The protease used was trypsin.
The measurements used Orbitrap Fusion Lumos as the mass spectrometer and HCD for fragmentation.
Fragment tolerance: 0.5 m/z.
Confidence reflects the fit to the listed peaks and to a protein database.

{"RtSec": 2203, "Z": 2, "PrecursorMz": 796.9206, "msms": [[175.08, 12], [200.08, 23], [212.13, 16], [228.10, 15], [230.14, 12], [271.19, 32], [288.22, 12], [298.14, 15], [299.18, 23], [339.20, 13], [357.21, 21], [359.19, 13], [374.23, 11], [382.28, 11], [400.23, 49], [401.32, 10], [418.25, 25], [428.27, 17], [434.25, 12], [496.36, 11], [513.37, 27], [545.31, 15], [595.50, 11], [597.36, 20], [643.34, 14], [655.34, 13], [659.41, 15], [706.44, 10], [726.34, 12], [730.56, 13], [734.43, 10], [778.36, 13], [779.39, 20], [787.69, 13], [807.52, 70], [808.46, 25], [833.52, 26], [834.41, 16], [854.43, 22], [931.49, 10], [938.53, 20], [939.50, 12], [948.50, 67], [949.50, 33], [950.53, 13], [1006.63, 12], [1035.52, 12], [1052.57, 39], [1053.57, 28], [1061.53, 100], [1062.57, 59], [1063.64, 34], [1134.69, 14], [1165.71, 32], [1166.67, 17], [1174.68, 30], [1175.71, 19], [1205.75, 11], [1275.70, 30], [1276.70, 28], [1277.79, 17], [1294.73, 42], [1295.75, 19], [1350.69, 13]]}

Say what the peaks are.
434.25 → y4
597.36 → y5 +Y
807.52 → y7 +PI
938.53 → y8 +M
1052.57 → y9 +N
1165.71 → y10 +I
1294.73 → y11 +E
200.08 → b3 +AAG
299.18 → b4 +V
428.27 → b5 +E
655.34 → b7 +IN
1035.52 → y9-NH3
271.19 → a4
400.23 → a5
513.37 → a6
808.46 → y7 iso1
939.50 → y8 iso1
1053.57 → y9 iso1
1166.67 → y10 iso1
1295.75 → y11 iso1

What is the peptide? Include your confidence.
AAGVEINMPIYSSIK [0.98]

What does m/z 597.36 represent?
What appears at m/z 597.36 is y5, namely the last 5 residues (YSSIK), charge 1+.

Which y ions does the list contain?
y4, y5, y7, y8, y9, y10 and y11.